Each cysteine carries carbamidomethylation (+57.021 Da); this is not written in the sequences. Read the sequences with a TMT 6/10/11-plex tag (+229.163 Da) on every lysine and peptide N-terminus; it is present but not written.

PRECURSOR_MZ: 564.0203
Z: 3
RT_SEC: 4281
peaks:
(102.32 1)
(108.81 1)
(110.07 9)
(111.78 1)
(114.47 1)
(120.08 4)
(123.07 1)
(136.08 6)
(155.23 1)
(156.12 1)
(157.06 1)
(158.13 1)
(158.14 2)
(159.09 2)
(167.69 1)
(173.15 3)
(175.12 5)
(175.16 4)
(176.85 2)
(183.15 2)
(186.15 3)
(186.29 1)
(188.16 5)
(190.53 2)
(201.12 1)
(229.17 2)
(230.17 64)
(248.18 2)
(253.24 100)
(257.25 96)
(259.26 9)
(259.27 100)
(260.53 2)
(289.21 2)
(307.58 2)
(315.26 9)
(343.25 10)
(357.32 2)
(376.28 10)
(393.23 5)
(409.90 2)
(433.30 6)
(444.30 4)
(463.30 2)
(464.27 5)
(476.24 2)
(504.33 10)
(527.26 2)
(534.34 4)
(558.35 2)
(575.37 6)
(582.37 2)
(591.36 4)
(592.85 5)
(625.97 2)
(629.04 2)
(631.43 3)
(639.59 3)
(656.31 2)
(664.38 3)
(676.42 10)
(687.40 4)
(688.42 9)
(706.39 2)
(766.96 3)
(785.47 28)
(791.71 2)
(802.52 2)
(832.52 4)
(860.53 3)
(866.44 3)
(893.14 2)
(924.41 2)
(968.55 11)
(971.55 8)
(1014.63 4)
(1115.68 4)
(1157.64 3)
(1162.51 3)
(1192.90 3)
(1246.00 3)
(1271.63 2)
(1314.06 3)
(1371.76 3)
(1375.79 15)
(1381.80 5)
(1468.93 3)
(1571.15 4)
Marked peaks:
* 230.17 = cleaved tag
* 376.28 = y1
* 433.30 = y2
* 504.33 = y3
* 558.35 = b6++
* 575.37 = y4
* 676.42 = y5
* 802.52 = a3
* 860.53 = y7
* 1014.63 = b5
* 1115.68 = b6
Peptide: NKEALTAAGK 90%
Mods: only the fixed ones
Matched intensity: 18%
Bond coverage: 6 of 9
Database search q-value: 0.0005
From protein: Dynein heavy chain, axonemal (MGAL_10B027675, A0A8B6HHQ6)
Location: 112-121
Taxon: Mytilus galloprovincialis
Neutral mass: 1689.039 Da

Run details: This sample is of Mytilus galloprovincialis origin. Conditions of this sample: run type: fraction series; material: gills; mixed conditions: control, solvent control (acetone) and TDCPP 10 µg/L at 7 and 28 days; extract: high pH reversed-phase peptide fraction; fraction: fraction 6. Cleaved with trypsin. The data come from LTQ Orbitrap Elite.